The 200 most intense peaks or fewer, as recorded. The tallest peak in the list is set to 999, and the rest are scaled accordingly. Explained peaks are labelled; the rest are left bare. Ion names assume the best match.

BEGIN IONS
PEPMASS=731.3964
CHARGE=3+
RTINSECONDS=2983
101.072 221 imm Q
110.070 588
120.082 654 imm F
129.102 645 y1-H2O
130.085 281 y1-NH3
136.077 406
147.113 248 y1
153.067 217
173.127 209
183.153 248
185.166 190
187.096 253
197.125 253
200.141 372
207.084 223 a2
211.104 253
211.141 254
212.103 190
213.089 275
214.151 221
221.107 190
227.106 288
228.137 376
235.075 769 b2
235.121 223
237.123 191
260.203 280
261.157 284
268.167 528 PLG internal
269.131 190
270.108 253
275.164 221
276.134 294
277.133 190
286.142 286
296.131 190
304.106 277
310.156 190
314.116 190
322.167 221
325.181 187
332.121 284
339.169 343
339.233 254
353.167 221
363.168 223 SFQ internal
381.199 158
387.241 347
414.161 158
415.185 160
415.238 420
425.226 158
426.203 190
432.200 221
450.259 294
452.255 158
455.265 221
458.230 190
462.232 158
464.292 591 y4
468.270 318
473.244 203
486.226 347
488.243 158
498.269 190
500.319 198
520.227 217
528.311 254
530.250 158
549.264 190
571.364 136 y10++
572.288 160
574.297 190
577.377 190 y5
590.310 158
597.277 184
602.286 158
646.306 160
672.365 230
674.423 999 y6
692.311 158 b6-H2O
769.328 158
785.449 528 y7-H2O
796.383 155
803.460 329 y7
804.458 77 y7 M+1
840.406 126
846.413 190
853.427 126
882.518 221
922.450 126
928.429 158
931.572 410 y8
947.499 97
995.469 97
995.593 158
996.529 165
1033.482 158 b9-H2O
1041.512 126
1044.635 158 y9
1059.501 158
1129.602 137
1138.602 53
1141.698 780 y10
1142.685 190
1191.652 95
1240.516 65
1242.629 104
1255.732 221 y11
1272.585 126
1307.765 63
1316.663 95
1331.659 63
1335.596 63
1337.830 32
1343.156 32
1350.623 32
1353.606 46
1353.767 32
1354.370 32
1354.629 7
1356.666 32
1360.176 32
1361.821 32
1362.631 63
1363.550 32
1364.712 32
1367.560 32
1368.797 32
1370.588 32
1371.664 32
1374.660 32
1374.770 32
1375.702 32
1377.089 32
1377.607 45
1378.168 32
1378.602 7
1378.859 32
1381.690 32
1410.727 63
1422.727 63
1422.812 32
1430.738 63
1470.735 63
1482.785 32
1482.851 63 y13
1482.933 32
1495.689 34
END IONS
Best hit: M[Oxidation]SSFQINLNPLKEPLGFIK
Assignment confidence: 0.99
Modified residues: oxidation on M1
Monoisotopic mass: 2191.1711 Da
Mass error: -1.7 ppm
Share of listed intensity explained: 30%
Bond coverage: 11 of 18
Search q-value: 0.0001
Observed mass: 2191.167 Da

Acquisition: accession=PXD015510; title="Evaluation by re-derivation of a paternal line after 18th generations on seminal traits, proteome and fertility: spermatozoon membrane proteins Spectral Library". The material is from Oryctolagus cuniculus cuniculus. The study asks whether 18 generations of selection for daily growth in a paternal rabbit line changed seminal traits, seminal plasma and sperm proteome, and fertility, comparing two groups re-derived from vitrified embryos. This dataset is the spectral library for spermatozoon membrane proteins, built from a pool of all membrane samples. Sample details: strain: paternal line R; material: spermatozoa. Proteolytic enzyme: trypsin. Measurements were performed with TripleTOF 5600 as the instrument.